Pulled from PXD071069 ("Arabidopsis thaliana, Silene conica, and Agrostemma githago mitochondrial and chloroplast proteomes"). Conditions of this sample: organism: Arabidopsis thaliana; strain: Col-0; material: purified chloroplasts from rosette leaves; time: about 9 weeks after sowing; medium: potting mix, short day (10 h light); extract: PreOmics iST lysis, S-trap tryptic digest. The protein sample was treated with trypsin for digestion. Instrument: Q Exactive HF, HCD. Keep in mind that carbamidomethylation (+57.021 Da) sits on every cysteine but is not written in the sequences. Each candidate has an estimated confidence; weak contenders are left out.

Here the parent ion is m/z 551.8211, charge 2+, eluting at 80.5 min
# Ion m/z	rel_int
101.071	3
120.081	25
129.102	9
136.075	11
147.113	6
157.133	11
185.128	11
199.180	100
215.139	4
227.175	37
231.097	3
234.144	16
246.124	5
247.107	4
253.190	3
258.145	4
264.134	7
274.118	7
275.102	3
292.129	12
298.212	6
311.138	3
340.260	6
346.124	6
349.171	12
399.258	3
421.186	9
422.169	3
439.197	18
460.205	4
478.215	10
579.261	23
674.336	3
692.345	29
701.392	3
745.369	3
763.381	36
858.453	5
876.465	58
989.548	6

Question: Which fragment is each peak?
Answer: y1-H2O = 129.102 | y1 = 147.113 | internal LA-CO = 157.133 | internal LA = 185.128 | a2 = 199.180 | internal LT = 215.139 | b2 = 227.175 | internal TE = 231.097 | y2 = 234.144 | internal ILA = 298.212 | b3 = 340.260 | internal TED = 346.124 | y3 = 349.171 | internal LALT = 399.258 | y4-H2O = 460.205 | y4 = 478.215 | y5 = 579.261 | y6-H2O = 674.336 | y6 = 692.345 | y7-H2O = 745.369 | y7 = 763.381 | y8-H2O = 858.453 | y8 = 876.465 | y9 = 989.548

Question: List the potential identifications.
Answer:
1. LILALTEDSK, probability 99%

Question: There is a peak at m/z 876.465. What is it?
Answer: That's y8 at m/z 876.465, in other words the last 8 residues (LALTEDSK), charge 1+.

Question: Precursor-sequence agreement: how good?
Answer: With a calculated m/z of 551.8213, the error comes to -0.4 ppm.

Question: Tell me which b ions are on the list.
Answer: b2 and b3.

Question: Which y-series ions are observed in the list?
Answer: y1, y2, y3, y4, y5, y6, y7, y8 and y9.